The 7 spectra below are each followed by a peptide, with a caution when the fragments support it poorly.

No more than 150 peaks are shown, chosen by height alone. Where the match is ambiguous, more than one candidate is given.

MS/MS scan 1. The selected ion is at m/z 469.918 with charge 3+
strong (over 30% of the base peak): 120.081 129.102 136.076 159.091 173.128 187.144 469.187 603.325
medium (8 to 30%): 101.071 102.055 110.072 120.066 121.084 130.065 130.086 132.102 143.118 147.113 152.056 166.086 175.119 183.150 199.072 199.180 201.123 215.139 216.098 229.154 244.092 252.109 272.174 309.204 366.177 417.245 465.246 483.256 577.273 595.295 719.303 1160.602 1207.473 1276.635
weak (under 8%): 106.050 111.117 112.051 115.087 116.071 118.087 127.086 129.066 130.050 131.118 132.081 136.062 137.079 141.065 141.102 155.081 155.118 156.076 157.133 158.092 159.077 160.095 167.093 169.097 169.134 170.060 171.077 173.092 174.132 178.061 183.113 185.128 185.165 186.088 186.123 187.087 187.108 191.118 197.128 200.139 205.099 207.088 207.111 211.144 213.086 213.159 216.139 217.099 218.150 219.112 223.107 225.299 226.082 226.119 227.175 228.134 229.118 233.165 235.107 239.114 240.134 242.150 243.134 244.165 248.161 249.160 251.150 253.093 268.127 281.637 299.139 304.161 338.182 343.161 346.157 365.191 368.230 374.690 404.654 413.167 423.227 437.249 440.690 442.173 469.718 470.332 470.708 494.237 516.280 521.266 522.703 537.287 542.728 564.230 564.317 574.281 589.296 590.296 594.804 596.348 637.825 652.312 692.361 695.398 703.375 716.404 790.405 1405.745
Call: [Carbamidomethyl]-GHLETPIWIER [45%] / GH[Carbamidomethyl]LETPIWIER [25%]
The site of the modification is ambiguous.
Fragment annotation, assuming the first: immonium E = 102.055 | immonium H = 110.072 | y1-NH3 = 158.092 | immonium W = 159.091 | immonium W iso1 = 160.095 | y1 = 175.119 | b2 = 252.109 | y2 = 304.161 | b3 = 365.191 | y3 = 417.245 | b4 = 494.237 | b5-H2O = 577.273 | y4 = 603.325 | y5 = 716.404

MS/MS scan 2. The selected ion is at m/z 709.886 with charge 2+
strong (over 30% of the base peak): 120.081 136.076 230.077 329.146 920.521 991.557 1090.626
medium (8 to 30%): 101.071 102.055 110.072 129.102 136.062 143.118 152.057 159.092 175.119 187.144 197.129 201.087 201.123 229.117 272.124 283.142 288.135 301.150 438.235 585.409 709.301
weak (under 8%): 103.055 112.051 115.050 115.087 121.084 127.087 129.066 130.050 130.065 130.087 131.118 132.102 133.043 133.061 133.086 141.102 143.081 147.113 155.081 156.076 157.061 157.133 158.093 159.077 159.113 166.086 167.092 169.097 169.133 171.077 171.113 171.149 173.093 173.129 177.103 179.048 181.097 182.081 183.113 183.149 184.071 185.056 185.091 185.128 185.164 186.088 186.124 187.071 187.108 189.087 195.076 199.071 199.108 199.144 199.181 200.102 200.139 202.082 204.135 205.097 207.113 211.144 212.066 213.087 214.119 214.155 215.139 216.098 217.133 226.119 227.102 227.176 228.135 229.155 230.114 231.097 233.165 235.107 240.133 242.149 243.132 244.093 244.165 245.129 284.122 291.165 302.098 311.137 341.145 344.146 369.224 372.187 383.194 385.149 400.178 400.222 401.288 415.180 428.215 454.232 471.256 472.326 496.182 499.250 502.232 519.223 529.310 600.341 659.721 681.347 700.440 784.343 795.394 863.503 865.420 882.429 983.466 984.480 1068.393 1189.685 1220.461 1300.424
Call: NN[Deamidated]VVAGYDIALLR [65%] / N[Deamidated]NVVAGYDIALLR [30%]
The site of the modification is ambiguous.
Fragment annotation, assuming the first: int AG-CO = 101.071 | int AG = 129.066 | immonium Y = 136.076 | int VA-CO = 143.118 | int IA-CO = 157.133 | y1-NH3 = 158.093 | int VA = 171.113 | int VV-CO = 171.149 | y1 = 175.119 | int IA = 185.128 | int VV = 199.144 | int LL-CO = 199.181 | int DI-CO = 201.123 | a2 = 202.082 | b2-H2O = 212.066 | int LL = 227.176 | int VAG = 228.135 | int DI = 229.117 | b2 = 230.077 | a3 = 301.150 | b3-H2O = 311.137 | b3 = 329.146 | a4 = 400.222 | y3 = 401.288 | b4 = 428.215 | a5 = 471.256 | y4 = 472.326 | b5 = 499.250 | y5 = 585.409 | y6 = 700.440 | y7 = 863.503 | y8 = 920.521 | y9 = 991.557 | y10 = 1090.626 | y11 = 1189.685

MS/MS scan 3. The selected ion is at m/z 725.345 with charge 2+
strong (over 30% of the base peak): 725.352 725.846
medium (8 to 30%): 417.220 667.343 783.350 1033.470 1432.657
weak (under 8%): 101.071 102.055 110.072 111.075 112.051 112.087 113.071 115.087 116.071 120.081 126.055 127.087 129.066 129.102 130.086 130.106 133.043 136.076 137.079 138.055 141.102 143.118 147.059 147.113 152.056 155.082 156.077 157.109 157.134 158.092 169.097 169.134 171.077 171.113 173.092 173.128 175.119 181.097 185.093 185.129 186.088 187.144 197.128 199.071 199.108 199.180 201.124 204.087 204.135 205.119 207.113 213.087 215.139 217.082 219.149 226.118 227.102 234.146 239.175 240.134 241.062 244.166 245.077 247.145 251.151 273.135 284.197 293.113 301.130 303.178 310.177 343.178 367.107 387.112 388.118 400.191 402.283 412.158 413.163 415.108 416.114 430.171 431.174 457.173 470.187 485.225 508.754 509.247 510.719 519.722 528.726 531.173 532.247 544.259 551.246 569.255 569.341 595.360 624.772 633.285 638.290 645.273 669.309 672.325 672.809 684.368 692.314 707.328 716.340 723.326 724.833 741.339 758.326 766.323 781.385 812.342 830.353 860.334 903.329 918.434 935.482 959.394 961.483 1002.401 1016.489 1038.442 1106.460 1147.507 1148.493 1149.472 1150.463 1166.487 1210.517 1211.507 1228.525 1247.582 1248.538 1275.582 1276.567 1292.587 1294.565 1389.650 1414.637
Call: ALVFVDNHDNQR and a sodium ion in place of a proton (+21.982 Da), position not fixed by the fragments [90%]
Fragment annotation: immonium Q = 101.071 | immonium H = 110.072 | immonium H iso1 = 111.075 | immonium R-NH3 = 112.087 | immonium F = 120.081 | y1-H2O = 157.109 | a2 = 157.134 | y1-NH3 = 158.092 | y1 = 175.119 | b2 = 185.129 | int VF-CO = 219.149 | int VF = 247.145 | b3 = 284.197 | y2 = 303.178 | y3-NH3 = 400.191 | y3 = 417.220 | y4 = 532.247 | y10-NH3^2 = 624.772 | y10^2 = 633.285 | b11^2 = 638.290 | b6 = 667.343 | y5 = 669.309 | prec-H2O^2 = 716.340 | y6-NH3 = 766.323 | b7 = 781.385 | y6 = 783.350 | y7-NH3 = 903.329 | y8-NH3 = 1002.401 | b9 = 1033.470 | b10 = 1147.507 | y9-H2O = 1148.493 | y9-NH3 = 1149.472 | y9 = 1166.487 | a11 = 1247.582 | y10-NH3 = 1248.538 | b11 = 1275.582

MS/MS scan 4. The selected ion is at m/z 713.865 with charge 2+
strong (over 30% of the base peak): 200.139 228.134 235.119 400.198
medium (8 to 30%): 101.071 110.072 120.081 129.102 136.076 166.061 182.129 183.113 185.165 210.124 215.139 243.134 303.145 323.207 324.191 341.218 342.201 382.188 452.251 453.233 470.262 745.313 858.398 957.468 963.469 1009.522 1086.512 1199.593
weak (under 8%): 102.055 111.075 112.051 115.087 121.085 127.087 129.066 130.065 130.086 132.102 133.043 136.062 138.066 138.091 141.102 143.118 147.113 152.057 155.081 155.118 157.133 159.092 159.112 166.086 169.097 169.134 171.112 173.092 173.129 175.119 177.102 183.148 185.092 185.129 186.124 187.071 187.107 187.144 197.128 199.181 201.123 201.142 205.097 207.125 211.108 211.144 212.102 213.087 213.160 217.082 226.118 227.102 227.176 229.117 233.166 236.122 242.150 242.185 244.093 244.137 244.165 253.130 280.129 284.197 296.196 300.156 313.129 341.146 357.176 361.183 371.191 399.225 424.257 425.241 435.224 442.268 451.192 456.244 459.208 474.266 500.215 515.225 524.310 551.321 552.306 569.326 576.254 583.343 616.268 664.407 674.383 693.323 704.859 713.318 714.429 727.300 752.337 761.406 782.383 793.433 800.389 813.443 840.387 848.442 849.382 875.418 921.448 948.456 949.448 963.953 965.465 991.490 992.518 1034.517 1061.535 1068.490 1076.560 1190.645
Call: QVIEVLETDPHF [99%]
Fragment annotation: a1 = 101.071 | immonium E = 102.055 | immonium H = 110.072 | immonium H iso1 = 111.075 | immonium F = 120.081 | immonium F iso1 = 121.085 | y1 = 166.086 | int DP-CO = 185.092 | int VI-CO = 185.165 | a2 = 200.139 | int EV-CO = 201.123 | a2 iso1 = 201.142 | int PH-CO = 207.125 | b2-H2O = 210.124 | b2-NH3 = 211.108 | int DP = 213.087 | int VI = 213.160 | int IE-CO = 215.139 | int TD = 217.082 | b2 = 228.134 | int EV = 229.117 | int PH = 235.119 | int PH iso1 = 236.122 | int IE = 243.134 | int IE iso1 = 244.137 | y2 = 303.145 | b3-H2O = 323.207 | b3-NH3 = 324.191 | b3 = 341.218 | int VIE = 342.201 | y3-H2O = 382.188 | y3 = 400.198 | a4 = 442.268 | int TDPH = 451.192 | b4-H2O = 452.251 | b4-NH3 = 453.233 | int LETD = 459.208 | b4 = 470.262 | y4 = 515.225 | b5-H2O = 551.321 | b5-NH3 = 552.306 | b5 = 569.326 | y5 = 616.268 | b6-H2O = 664.407 | prec-H2O^2 = 704.859 | y6-H2O = 727.300 | y6 = 745.313 | y7-H2O = 840.387 | y7 = 858.398 | y8 = 957.468 | b9-H2O = 1009.522 | y9-H2O = 1068.490 | y9 = 1086.512 | y10 = 1199.593

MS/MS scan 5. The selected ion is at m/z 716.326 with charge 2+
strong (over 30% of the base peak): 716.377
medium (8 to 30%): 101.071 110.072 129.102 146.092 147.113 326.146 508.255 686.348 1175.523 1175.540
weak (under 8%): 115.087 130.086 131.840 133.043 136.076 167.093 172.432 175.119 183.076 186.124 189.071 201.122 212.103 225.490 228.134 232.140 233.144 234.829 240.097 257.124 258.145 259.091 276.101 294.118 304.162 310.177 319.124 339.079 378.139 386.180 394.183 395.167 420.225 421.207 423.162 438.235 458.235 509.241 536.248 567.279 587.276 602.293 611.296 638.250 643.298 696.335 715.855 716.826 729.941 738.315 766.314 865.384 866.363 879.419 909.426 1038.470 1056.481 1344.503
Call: [Carbamidomethyl]-AQHEDQVEQYK [60%]
Fragment annotation: a1 = 101.071 | immonium H = 110.072 | y1-H2O = 129.102 | y1-NH3 = 130.086 | immonium Y = 136.076 | y1 = 147.113 | b2-NH3 = 240.097 | b2 = 257.124 | y2 = 310.177 | b3 = 394.183 | int QHE = 395.167 | y3-H2O = 420.225 | y3-NH3 = 421.207 | y3 = 438.235 | y4 = 567.279 | b5 = 638.250 | y10-H2O^2 = 643.298 | a6 = 738.315 | b6 = 766.314 | b7 = 865.384 | y7 = 909.426 | y8 = 1038.470 | y9 = 1175.540

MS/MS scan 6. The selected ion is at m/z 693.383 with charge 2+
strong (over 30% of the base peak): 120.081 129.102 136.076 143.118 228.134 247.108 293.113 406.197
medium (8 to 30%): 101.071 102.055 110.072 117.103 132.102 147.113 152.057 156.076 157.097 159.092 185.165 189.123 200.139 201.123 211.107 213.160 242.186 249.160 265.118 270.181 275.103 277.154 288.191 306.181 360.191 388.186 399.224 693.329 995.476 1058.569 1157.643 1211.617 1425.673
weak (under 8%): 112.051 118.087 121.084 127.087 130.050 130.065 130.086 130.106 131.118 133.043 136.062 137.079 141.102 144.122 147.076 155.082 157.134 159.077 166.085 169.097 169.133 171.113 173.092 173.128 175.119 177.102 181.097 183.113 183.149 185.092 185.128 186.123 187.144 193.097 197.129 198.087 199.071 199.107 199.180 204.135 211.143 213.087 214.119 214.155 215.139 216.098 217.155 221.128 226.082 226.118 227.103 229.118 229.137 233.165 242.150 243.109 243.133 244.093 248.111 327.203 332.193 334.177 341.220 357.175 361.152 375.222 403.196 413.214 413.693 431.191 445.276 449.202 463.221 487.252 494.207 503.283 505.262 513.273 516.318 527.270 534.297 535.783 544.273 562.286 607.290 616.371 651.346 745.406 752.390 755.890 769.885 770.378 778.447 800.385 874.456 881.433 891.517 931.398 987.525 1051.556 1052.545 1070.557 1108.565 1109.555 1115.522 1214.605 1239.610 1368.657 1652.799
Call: VQVALEELQDLK isolated at M+1 [30%] / VQ[Deamidated]VALEELQDLK [30%]
Deamidation and a 13C precursor both add about 1 Da.
Fragment annotation, assuming the first: immonium Q = 101.071 | immonium E = 102.055 | y1-H2O = 129.102 | y1-NH3 = 130.086 | y1 = 147.113 | a2 = 200.139 | b2-NH3 = 211.107 | b2 = 228.134 | b2 iso1 = 229.137 | y2-H2O = 242.186 | b3 = 327.203 | y3 = 375.222 | y4 = 503.283 | y5 = 616.371 | y6 = 745.406 | b7-NH3 = 752.390 | y7 = 874.456 | y8 = 987.525 | y9 = 1058.569 | y10 = 1157.643

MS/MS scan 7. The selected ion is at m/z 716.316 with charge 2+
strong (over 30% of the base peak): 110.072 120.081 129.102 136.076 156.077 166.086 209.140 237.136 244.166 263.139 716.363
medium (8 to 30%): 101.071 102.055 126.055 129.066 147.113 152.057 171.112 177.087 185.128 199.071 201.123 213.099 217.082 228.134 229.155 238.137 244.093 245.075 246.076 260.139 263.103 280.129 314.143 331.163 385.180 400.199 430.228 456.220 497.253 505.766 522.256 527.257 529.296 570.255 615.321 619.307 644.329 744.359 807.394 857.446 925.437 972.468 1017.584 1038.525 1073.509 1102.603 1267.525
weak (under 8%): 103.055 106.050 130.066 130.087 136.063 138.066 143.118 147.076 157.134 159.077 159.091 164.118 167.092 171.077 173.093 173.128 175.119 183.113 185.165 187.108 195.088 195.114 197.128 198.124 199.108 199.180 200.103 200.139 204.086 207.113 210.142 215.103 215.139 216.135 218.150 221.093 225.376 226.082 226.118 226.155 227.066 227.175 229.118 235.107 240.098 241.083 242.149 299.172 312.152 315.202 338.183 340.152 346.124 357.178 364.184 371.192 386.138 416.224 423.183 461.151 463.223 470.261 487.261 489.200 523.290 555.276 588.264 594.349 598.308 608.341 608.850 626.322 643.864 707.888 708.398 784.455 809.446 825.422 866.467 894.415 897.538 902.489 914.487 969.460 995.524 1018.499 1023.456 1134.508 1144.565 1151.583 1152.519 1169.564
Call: SKDVVDYSEENF [90%]
Fragment annotation: immonium E = 102.055 | immonium F = 120.081 | immonium Y = 136.076 | y1 = 166.086 | y1 iso1 = 167.092 | b2-H2O = 198.124 | b2-NH3 = 199.108 | b2 = 216.135 | y2-NH3 = 263.103 | y2 = 280.129 | b3 = 331.163 | int SEE = 346.124 | b4 = 430.228 | b5 = 529.296 | b6-H2O = 626.322 | b6 = 644.329 | b7 = 807.394 | b8 = 894.415 | b9 = 1023.456 | b10-H2O = 1134.508 | b10 = 1152.519

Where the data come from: Derived from Mus musculus. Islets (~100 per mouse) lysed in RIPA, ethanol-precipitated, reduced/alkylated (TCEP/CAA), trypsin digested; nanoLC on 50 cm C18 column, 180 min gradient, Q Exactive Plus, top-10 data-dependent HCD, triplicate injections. Digestion was done with trypsin. Fragments with a clear isotope pattern were recalculated as singly charged ions.